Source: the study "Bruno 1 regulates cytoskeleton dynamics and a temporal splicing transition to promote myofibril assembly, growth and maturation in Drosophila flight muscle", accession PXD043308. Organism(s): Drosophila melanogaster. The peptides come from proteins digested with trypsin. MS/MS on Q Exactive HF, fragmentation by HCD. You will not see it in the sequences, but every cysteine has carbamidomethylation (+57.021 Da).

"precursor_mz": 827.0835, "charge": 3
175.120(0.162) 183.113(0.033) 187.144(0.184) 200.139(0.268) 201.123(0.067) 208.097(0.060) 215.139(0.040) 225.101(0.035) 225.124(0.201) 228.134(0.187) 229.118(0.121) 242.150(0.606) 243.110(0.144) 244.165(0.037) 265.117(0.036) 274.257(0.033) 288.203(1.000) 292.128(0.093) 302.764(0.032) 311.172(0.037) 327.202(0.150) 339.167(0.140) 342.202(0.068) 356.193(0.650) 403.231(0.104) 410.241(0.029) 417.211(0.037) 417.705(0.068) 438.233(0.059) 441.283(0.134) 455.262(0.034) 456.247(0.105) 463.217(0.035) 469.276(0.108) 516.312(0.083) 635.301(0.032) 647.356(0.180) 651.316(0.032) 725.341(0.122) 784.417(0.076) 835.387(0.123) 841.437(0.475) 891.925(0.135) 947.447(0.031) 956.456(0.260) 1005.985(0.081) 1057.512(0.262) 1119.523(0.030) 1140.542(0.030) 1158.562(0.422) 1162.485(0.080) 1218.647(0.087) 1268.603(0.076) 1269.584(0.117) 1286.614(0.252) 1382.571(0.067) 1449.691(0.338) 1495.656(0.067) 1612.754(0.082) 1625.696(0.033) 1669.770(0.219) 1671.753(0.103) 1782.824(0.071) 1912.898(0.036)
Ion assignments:
175.120 → y1
288.203 → y2
403.231 → y3
516.312 → y4
647.356 → y5
784.417 → y6
841.437 → y7
956.456 → y8
1057.512 → y9
1158.562 → y10
1286.614 → y11
1449.691 → y12
725.341 → y12^2
1612.754 → y13
1669.770 → y14
835.387 → y14^2
1782.824 → y15
891.925 → y15^2
1005.985 → y17^2
242.150 → b2
356.193 → b3
469.276 → b4
1140.542 → y10-18
1268.603 → y11-18
1269.584 → y11-17
635.301 → y11-17^2
947.447 → y16-18^2
225.124 → b2-17
339.167 → b3-17
441.283 → a4
200.139 → NI-28 internal
201.123 → VE-28 internal
228.134 → NI internal
229.118 → VE internal
243.110 → QN internal
292.128 → YQ internal
327.202 → NIV internal
342.202 → IVE internal
455.262 → QNIV internal
456.247 → NIVE internal
463.217 → ELGY internal
Top hit: IQNIVELGYYQTTDGHMIDLR, probability 0.99
Calculated mass: 2478.2213 Da; Error: +3.0 ppm; Cleavages seen: 18 of 20